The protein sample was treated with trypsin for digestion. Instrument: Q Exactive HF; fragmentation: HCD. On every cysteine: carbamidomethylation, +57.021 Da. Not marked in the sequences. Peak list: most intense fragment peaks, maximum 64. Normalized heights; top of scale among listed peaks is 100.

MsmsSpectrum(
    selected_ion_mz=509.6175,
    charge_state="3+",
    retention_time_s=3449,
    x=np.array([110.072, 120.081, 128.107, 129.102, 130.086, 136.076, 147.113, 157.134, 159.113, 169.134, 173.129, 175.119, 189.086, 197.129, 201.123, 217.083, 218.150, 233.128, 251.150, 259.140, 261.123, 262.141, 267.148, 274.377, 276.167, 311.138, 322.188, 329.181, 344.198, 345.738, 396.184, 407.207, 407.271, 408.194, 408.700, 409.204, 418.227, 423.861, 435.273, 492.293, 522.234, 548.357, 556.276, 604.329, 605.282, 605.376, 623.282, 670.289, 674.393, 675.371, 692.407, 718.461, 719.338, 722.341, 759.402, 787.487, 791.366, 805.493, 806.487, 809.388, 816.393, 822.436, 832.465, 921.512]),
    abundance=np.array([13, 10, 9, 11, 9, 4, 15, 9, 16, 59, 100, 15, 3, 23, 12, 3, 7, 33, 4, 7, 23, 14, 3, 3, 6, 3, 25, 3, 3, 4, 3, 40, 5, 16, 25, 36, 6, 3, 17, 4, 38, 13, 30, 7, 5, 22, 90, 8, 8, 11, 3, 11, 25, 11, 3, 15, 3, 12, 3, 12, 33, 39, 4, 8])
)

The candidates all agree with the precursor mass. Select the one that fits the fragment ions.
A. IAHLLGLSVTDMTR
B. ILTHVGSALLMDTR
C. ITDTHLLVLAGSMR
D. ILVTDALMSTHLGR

(A)
Matched b and y ions: 12 for A, 3 for B, 1 for C and 1 for D.

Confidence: almost certain, 99%
Fragment matches: 175.119 -> y1; 276.167 -> y2; 407.207 -> y3; 522.234 -> y4; 623.282 -> y5; 809.388 -> y7; 322.188 -> b3; 435.273 -> b4; 548.357 -> b5; 605.376 -> b6; 718.461 -> b7; 805.493 -> b8; 259.140 -> y2-17; 791.366 -> y7-18; 787.487 -> b8-18; 157.134 -> a2; 110.072 -> immonium H